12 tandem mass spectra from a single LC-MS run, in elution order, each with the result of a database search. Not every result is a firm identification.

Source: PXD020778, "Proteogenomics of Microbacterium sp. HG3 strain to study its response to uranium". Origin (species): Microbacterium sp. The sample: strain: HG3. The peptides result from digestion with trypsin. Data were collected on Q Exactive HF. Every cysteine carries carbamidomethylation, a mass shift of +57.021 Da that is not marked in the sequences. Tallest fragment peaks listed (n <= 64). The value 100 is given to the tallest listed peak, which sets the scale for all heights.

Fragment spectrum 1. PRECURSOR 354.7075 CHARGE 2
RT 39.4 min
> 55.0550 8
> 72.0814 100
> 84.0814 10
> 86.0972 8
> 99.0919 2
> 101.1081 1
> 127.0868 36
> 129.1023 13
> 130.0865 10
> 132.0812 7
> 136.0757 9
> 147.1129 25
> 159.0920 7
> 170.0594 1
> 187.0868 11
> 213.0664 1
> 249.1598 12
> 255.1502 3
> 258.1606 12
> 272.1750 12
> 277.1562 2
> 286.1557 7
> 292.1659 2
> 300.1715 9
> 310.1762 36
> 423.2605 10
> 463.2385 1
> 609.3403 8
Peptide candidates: no reliable match

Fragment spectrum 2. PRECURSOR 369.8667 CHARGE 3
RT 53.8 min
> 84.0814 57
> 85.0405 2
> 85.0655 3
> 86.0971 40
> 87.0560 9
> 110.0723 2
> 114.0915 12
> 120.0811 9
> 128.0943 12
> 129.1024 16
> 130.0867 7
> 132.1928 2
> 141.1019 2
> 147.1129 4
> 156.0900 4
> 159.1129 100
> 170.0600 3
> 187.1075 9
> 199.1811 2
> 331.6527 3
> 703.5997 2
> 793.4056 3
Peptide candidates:
1) MSRTTDVVAK | outside chance, 25%
Marked peaks: 84.0814 (imm K-NH3); 129.1024 (y1-H2O); 130.0867 (y1-NH3); 147.1129 (y1); 159.1129 (y3++)

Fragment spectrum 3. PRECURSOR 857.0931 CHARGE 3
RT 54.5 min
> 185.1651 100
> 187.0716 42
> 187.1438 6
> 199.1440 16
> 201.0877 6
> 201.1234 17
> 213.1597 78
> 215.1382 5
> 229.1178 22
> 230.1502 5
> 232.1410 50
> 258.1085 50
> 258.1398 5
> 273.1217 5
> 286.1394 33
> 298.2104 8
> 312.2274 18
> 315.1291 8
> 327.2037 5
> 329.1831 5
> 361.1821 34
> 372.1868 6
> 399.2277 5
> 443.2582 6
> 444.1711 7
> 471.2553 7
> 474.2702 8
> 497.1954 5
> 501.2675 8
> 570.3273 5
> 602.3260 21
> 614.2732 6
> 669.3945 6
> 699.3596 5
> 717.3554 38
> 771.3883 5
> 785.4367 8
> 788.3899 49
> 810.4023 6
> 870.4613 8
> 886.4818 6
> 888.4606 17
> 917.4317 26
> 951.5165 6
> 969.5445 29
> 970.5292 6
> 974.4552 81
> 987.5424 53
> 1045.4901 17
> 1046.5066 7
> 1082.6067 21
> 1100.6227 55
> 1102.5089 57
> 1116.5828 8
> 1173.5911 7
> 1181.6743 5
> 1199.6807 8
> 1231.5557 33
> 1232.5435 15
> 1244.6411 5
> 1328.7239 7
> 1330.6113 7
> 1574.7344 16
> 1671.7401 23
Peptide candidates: unidentified

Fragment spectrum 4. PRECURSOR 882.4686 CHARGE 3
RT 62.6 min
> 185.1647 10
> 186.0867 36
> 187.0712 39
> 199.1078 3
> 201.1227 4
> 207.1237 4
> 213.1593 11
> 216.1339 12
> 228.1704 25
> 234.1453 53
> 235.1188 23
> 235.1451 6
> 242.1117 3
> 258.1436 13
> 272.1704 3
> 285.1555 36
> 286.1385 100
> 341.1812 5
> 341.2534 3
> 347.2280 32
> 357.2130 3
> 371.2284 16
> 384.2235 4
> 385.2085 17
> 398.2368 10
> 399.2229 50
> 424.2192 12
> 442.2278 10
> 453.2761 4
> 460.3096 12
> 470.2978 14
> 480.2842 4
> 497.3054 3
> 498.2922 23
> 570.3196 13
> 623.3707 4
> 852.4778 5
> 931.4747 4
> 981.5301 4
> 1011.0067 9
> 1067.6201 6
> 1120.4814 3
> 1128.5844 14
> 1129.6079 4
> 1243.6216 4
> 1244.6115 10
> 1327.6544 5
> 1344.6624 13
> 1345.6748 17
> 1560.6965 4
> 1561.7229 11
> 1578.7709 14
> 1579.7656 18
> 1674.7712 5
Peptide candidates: unknown
Some peaks fit a peptide that may have been co-isolated: GQVIVKPGSVTPHTDFEGTAYILSK (3+), giving 186.0867 (b2); 234.1453 (y2); 285.1555 (b3); 347.2280 (y3); 398.2368 (b4); 460.3096 (y4); 497.3054 (b5); 852.4778 (y8); 981.5301 (y9); 1243.6216 (y11); 1344.6624 (y12); 1578.7709 (y14)

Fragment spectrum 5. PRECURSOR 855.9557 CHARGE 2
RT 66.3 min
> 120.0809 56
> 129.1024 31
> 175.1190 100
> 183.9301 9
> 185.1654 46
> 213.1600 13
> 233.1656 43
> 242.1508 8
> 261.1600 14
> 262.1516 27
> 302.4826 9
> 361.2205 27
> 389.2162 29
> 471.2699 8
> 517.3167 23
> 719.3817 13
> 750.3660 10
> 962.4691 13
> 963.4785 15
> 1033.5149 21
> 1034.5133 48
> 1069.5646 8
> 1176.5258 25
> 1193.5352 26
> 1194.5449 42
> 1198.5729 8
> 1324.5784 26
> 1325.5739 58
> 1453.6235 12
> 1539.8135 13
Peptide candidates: unknown

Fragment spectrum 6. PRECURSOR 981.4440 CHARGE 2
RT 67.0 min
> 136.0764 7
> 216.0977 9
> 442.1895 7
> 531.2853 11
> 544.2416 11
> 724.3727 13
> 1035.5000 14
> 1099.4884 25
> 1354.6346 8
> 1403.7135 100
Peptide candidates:
1) TNDNVVGYPM[+15.9949]MPVYMSK | uncertain, 45%
2) TNDNVVGYPMM[+15.9949]PVYMSK | uncertain, 40%
Marked peaks under the best match: 136.0764 (imm Y); 216.0977 (b2); 544.2416 (b5); 724.3727 (y6); 1035.5000 (y9-CH4SO); 1099.4884 (y9)

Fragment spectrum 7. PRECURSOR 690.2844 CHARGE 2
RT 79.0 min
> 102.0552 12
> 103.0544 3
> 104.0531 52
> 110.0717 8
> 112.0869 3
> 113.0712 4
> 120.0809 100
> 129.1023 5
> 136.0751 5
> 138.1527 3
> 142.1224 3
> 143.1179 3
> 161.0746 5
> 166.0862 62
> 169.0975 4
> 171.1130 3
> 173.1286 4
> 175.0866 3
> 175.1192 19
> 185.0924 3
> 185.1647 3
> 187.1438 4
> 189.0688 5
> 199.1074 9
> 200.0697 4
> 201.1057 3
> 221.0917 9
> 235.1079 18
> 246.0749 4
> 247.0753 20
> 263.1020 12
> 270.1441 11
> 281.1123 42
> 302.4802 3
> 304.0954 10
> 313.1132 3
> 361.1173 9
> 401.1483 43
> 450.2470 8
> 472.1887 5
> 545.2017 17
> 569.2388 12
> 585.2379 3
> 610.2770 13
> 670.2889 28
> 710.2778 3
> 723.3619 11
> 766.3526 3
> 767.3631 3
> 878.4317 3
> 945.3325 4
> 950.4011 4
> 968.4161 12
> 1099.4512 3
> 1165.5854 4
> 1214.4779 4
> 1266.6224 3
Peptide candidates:
1) TPAPMGDPSGGMDF | probable, 90%
Marked peaks: 104.0531 (imm M); 120.0809 (imm F); 161.0746 (int. MG-CO); 166.0862 (y1); 169.0975 (int. PA); 171.1130 (a2); 185.0924 (int. PS); 189.0688 (int. MG); 199.1074 (b2); 247.0753 (int. MD); 263.1020 (y2-H2O); 270.1441 (b3); 281.1123 (y2); 304.0954 (int. MGD); 361.1173 (int. GGMD); 401.1483 (int. PMGD); 545.2017 (int. PSGGMD); 569.2388 (int. PAPMGD); 670.2889 (b7); 710.2778 (y7); 950.4011 (b11-H2O); 968.4161 (b11); 1099.4512 (b12); 1214.4779 (b13)

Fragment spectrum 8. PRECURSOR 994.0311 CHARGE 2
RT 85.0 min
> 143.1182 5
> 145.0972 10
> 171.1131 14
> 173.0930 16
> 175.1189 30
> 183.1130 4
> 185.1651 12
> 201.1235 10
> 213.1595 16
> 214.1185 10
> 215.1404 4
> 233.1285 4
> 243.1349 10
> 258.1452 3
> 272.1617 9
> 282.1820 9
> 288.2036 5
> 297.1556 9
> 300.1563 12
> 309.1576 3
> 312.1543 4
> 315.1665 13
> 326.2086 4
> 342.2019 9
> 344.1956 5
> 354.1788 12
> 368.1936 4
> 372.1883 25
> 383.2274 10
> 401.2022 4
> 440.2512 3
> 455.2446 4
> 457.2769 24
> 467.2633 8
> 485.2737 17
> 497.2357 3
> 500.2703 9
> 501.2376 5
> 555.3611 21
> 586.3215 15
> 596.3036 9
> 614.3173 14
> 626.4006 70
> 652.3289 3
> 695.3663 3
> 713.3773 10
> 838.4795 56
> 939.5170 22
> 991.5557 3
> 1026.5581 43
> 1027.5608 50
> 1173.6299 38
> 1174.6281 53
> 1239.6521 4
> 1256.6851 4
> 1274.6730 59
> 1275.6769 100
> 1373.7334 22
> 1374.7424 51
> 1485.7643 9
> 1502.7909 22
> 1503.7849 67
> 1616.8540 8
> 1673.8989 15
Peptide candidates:
1) GGVTGIEVTFSTPDAPAVIR | secure, 99%
Marked peaks: 143.1182 (int. GI-CO); 171.1131 (int. GI); 175.1189 (y1); 183.1130 (int. VT-H2O); 185.1651 (int. VI-CO); 201.1235 (int. VT); 213.1595 (int. VI); 214.1185 (b3); 215.1404 (int. IE-CO); 243.1349 (int. IE); 258.1452 (int. GVT); 272.1617 (int. TGI); 288.2036 (y2); 297.1556 (b4-H2O); 300.1563 (int. GIE); 315.1665 (b4); 342.2019 (int. IEV); 344.1956 (a5); 354.1788 (b5-H2O); 372.1883 (b5); 401.2022 (int. TGIE); 457.2769 (a6); 467.2633 (b6-H2O); 485.2737 (b6); 555.3611 (y5); 586.3215 (a7); 596.3036 (b7-H2O); 614.3173 (b7); 626.4006 (y6); 695.3663 (b8-H2O); 713.3773 (b8); 838.4795 (y8); 939.5170 (y9); 1026.5581 (y10); 1027.5608 (y10 M+1); 1173.6299 (y11); 1174.6281 (y11 M+1); 1274.6730 (y12); 1373.7334 (y13); 1485.7643 (y14-NH3); 1502.7909 (y14)

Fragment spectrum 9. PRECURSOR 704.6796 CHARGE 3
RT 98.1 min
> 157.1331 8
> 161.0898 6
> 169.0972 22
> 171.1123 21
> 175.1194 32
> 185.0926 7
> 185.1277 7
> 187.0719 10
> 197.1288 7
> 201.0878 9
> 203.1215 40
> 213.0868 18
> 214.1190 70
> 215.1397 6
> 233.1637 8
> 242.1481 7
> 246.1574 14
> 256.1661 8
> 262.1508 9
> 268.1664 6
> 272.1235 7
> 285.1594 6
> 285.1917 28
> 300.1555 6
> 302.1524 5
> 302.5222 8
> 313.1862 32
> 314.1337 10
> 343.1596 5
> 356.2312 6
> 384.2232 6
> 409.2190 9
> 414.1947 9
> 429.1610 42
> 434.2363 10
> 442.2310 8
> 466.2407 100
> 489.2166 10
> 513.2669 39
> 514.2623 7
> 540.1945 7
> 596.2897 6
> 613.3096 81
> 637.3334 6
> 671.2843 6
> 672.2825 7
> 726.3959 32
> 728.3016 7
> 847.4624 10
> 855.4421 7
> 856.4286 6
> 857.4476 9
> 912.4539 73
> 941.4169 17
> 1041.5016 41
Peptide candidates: unidentified

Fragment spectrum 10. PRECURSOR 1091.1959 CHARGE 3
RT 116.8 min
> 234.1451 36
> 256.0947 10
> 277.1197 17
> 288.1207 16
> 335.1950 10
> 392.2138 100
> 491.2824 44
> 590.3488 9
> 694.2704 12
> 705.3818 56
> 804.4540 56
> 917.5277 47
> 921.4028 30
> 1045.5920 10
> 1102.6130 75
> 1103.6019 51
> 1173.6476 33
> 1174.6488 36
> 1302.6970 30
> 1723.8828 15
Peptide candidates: no confident match
Some peaks fit a peptide that may have been co-isolated: TADAGDYNLGQELTVDGTFEAGQLVDVVGTSK (3+), giving 234.1451 (y2); 288.1207 (b3); 335.1950 (y3); 392.2138 (y4); 491.2824 (y5); 590.3488 (y6); 694.2704 (b7); 705.3818 (y7); 917.5277 (y9); 1045.5920 (y10); 1102.6130 (y11); 1173.6476 (y12); 1302.6970 (y13)

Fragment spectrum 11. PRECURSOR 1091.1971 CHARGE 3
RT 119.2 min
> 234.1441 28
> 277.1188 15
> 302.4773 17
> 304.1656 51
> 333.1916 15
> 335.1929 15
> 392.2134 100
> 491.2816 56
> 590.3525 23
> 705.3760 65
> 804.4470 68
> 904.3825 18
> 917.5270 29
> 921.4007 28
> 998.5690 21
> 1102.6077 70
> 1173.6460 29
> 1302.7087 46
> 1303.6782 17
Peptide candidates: none found

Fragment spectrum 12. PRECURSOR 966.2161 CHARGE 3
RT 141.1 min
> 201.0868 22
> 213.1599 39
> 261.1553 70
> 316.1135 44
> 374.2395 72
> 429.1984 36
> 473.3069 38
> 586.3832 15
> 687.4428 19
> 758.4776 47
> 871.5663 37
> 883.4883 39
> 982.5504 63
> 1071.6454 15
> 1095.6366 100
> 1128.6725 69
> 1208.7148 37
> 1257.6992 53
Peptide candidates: unassigned